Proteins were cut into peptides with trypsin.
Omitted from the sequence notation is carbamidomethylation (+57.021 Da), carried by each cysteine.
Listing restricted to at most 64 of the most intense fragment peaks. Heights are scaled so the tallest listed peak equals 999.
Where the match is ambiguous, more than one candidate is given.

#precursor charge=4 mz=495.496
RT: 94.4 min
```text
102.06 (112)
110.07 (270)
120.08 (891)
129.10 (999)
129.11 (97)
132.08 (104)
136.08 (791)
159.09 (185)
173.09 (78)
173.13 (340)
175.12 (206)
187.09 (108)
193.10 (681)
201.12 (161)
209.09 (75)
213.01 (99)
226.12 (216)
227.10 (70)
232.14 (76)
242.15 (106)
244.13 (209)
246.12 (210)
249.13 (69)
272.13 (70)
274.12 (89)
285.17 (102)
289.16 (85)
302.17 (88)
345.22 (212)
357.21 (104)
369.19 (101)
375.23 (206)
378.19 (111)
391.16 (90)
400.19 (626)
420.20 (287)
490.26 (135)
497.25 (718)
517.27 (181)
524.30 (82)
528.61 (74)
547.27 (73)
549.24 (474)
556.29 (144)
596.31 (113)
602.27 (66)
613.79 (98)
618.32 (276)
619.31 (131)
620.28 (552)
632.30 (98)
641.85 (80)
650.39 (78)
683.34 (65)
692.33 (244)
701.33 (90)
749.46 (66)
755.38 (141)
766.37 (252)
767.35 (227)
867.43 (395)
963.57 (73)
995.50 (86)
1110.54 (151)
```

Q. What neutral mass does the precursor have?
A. Multiplying (m/z − 1.00728) by 4 gives a neutral mass of 1977.955 Da.

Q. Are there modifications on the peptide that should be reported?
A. Modifications to report: none.

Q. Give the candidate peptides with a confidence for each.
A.
- RQDPVSWDKTFEDISR (confidence 99%)

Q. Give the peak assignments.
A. 102.06: imm. E; 120.08: imm. F; 129.11: a1; 159.09: imm. W; 175.12: y1; 249.13: b4 2+; 285.17: b2; 375.23: y3; 400.19: b3; 490.26: y4; 497.25: b4; 596.31: b5; 602.27: y5-NH3; 619.31: y5; 683.34: b6; 692.33: y11 2+; 766.37: y6; 867.43: y7; 1110.54: y9

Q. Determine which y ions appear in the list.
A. y1, y3, y4, y5, y6, y7, y9 and y11.